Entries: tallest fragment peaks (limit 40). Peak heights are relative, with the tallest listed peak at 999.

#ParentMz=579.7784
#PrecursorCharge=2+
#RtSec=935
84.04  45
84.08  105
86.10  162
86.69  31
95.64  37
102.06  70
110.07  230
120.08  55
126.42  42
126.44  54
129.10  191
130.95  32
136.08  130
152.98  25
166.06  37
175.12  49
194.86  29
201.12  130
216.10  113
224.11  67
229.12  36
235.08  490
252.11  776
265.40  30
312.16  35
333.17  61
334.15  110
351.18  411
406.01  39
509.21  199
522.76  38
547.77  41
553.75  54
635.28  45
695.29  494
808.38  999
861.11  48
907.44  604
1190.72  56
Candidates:
1. NHVLWSC[Carbamidomethyl]SR, probability 99%
PTMs: carbamidomethylation on C7
Chemical formula: C49H75N17O14S
Error: +1.9 ppm
Intensity explained: 76%
Bonds covered: 6 of 8
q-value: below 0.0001
Protein: Heterokaryon incompatibility domain-containing protein (SMACR_08522, A0A8S8ZHQ2)
Measured neutral mass: 1157.542 Da
Order taken from the database: S6-S8
Peak labels:
86.10 L/I immonium
110.07 H immonium
175.12 y1
224.11 a2
235.08 b2-NH3
252.11 b2
333.17 b3-H2O
334.15 b3-NH3
351.18 b3
509.21 y4
522.76 y8++
695.29 y5
808.38 y6
907.44 y7

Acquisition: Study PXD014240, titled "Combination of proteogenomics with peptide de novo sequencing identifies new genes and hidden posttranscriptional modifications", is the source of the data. The sample comes from Sordaria macrospora. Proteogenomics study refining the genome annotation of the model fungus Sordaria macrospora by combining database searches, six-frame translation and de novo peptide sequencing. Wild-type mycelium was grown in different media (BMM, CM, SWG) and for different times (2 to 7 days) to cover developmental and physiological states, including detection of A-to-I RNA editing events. Sample details: strain: R19027 (wild type); genotype: wild type; genome: PRJNA391581; material: mycelium; time: 7 days; medium: BMM liquid medium; method: trypsin digestion, pH 8. Cleaved with trypsin.